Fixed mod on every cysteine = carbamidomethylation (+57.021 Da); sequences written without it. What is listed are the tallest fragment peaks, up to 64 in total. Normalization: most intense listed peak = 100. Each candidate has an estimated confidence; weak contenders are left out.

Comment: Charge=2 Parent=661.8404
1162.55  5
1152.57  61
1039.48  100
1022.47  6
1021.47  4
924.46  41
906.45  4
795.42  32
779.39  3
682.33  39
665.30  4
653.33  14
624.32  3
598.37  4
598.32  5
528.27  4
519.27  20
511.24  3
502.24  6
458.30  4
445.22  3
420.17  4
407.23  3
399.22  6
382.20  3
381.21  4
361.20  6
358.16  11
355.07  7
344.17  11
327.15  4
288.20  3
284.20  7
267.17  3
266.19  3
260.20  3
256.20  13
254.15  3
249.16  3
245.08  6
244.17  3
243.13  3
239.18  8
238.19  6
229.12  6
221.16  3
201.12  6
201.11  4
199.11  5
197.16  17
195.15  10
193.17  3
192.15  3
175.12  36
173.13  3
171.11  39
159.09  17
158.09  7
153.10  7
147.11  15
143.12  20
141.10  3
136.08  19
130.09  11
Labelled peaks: 136.08 Imm-Y | 143.12 a1+ | 158.09 y1-NH3+ | 159.09 Imm-W | 171.11 b1+ | 175.12 y1+ | 201.12 int LD-CO | 229.12 int LD | 243.13 int EL | 245.08 int DE | 256.20 a2+ | 266.19 b2-H2O+ | 267.17 b2-NH3+ | 284.20 b2+ | 344.17 y2-NH3+ | 358.16 int LDE | 361.20 y2+ | 381.21 b3-H2O+ | 382.20 b3-NH3+ | 399.22 b3+ | 445.22 y3-NH3+ | 502.24 y4-NH3+ | 511.24 b4-NH3+ | 519.27 y4+ | 528.27 b4+ | 624.32 b5-NH3+ | 653.33 parent-NH3++ | 665.30 y5-NH3+ | 682.33 y5+ | 795.42 y6+ | 906.45 y7-H2O+ | 924.46 y7+ | 1021.47 y8-H2O+ | 1022.47 y8-NH3+ | 1039.48 y8+ | 1152.57 y9+
Candidate: [Acetyl]-KLDELYGTWR [0.99]
Modified residues: acetylation on the N-terminus; Precursor error: -0.3 ppm; Bonds covered: 8 of 9; From protein: Large ribosomal subunit protein uL4 (RPL4, P36578); Protein positions: 259-268; Organism: Homo sapiens

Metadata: The sample is from Homo sapiens. The sample: clinical group: histologically normal; time: fetal; material: heart; extract: SDS-PAGE gel protein fractionation; method: gel fractionation, LTQ Orbitrap Velos; fraction: 16. Digestion was done with trypsin. Fragmentation was carried out by HCD.